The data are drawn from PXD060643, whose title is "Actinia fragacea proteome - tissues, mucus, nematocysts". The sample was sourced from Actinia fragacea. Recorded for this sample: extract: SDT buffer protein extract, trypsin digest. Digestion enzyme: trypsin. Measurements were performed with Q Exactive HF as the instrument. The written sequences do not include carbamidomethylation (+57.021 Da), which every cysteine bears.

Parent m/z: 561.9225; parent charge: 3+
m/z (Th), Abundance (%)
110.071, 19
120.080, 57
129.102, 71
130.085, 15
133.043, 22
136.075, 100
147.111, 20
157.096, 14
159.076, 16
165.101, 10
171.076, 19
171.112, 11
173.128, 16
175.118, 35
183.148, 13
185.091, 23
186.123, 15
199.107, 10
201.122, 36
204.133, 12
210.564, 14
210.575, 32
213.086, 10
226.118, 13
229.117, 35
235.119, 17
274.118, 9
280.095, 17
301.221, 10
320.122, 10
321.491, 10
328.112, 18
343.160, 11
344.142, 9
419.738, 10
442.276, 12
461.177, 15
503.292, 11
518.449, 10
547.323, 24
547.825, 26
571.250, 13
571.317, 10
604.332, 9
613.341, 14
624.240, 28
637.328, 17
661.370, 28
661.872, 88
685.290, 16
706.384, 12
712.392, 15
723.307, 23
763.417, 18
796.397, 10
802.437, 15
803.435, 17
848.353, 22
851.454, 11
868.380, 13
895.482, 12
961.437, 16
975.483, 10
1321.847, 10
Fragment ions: 129.102: y1-H2O+, 130.085: y1-NH3+, 133.043: immonium C(cam), 136.075: immonium Y, 147.111: y1+, 186.123: b2+, 461.177: b4+, 571.250: y4+, 624.240: b5+, 685.290: y5+, 723.307: b6+, 848.353: y6+, 961.437: y7+
Likeliest peptide: KGDCYVIYNCYTK (confident)
Modified residues: only the fixed ones
Elemental formula: C74H110N18O23S2
Bonds covered: 8 of 12
Cleavage: one end was not made by the enzyme